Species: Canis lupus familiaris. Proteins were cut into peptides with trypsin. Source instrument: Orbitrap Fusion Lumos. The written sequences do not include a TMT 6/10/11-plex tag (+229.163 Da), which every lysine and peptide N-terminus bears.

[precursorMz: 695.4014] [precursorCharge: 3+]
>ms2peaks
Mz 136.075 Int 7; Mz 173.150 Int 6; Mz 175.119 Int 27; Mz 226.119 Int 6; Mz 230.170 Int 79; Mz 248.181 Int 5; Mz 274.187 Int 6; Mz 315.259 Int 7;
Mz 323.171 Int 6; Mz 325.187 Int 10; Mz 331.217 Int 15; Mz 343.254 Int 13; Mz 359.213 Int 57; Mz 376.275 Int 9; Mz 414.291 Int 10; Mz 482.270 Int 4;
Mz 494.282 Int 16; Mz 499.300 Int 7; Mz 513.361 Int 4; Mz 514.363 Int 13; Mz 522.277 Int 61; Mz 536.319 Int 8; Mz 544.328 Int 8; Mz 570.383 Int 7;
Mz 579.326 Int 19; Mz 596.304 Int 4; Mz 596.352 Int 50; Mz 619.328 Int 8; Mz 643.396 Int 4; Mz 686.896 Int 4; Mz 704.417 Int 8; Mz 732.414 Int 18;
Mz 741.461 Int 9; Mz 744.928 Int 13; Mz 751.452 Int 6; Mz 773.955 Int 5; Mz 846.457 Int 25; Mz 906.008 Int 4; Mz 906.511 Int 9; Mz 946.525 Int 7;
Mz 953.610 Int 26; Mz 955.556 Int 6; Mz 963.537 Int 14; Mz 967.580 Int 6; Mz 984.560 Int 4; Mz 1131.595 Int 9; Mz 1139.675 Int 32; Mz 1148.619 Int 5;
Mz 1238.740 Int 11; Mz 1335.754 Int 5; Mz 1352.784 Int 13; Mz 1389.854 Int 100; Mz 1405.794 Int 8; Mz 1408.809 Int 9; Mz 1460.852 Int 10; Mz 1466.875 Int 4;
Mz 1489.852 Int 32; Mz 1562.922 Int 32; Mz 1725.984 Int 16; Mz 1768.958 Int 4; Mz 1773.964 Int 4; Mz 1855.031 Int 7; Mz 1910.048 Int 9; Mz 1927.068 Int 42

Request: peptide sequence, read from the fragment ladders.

A precursor at m/z 695.4014 with charge 3+ means a neutral mass of 2083.182 Da.

y series, C-terminal residue first, counted from water plus a proton (19.018):
y1 175.119: +156.101 = R
y2 274.187: +99.068 = V
y4 499.300: +225.113 = possibly P + Q
y5 596.352: +97.052 = P
y6 953.610: +357.258 = K(+229.16)
y ion 1139.675: +186.065 = possibly W, or A + D, or E + G
y ion 1238.740: +99.065 = V
y ion 1352.784: +114.044 = N
y ion 1562.922: +210.138 = possibly L/I + P
y ion 1725.984: +163.062 = Y
Whole peptide (MH+) minus the last y ion: 358.21 = E with the terminal +229.16

b ions in order from the N-terminus, measured from a proton (1.007):
b1 359.213: +358.206 = E with the terminal +229.16
b2 522.277: +163.064 = Y
b3 619.328: +97.051 = P
b4 732.414: +113.086 = L/I
b5 846.457: +114.043 = N
b ion 1131.595: +285.138 = possibly E + R, or V + W

Sequence with mass gaps: EYPLNV[186.065 Da]KP[225.113 Da]VR. Each L may be isoleucine.

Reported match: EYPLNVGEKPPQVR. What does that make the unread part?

186.065 = GE (calculated 186.064)
225.113 = PQ (calculated 225.111)
The peptide's calculated mass is 2083.183 Da.

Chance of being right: 99%
Peak labels: 136.075 immonium Y; 175.119 y1; 226.119 internal PQ; 230.170 cleaved tag; 274.187 y2; 323.171 internal PPQ; 325.187 internal PLN; 331.217 a1; 359.213 b1; 482.270 y4-NH3; 494.282 a2; 499.300 y4; 522.277 b2; 544.328 internal GEK; 579.326 y5-NH3; 596.352 y5; 619.328 b3; 643.396 internal VGEK; 704.417 a4; 732.414 b4; 744.928 b9^2; 846.457 b5; 906.008 b12^2; 953.610 y6; 1131.595 b8; 1139.675 y8; 1238.740 y9; 1335.754 y10-NH3; 1352.784 y10; 1562.922 y12; 1725.984 y13